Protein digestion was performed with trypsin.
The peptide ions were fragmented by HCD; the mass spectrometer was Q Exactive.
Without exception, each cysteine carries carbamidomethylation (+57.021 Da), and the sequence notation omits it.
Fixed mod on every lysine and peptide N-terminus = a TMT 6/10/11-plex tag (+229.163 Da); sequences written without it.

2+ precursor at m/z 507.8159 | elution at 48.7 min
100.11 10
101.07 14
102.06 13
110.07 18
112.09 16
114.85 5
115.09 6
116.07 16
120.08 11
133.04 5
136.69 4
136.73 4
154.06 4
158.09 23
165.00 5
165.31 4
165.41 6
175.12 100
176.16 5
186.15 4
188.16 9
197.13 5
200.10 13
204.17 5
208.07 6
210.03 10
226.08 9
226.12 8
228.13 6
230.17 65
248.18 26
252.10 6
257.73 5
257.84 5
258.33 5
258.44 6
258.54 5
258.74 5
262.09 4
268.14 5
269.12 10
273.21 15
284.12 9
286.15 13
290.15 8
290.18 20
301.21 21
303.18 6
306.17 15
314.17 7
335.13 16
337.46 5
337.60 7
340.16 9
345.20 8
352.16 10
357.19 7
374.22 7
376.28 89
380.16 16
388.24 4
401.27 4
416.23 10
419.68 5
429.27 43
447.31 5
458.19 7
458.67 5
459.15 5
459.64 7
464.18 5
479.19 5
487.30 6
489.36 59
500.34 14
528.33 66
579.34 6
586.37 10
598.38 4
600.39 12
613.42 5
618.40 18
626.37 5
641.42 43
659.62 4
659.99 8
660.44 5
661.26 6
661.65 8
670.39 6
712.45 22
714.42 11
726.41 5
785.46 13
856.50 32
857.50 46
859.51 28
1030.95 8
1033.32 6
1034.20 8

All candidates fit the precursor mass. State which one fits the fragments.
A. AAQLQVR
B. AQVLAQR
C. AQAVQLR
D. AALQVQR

Answer: B

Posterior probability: 99%
Ion assignments: {"175.12": "y1 +R", "303.18": "y2 +Q", "374.22": "y3 +A", "487.30": "y4 +L", "586.37": "y5 +V", "714.42": "y6 +Q", "301.21": "b1 +A", "429.27": "b2 +Q", "528.33": "b3 +V", "641.42": "b4 +L", "712.45": "b5 +A", "158.09": "y1-NH3", "286.15": "y2-NH3", "357.19": "y3-NH3", "273.21": "a1", "401.27": "a2", "500.34": "a3", "613.42": "a4", "101.07": "immonium Q", "112.09": "immonium R-NH3", "230.17": "tag ion"}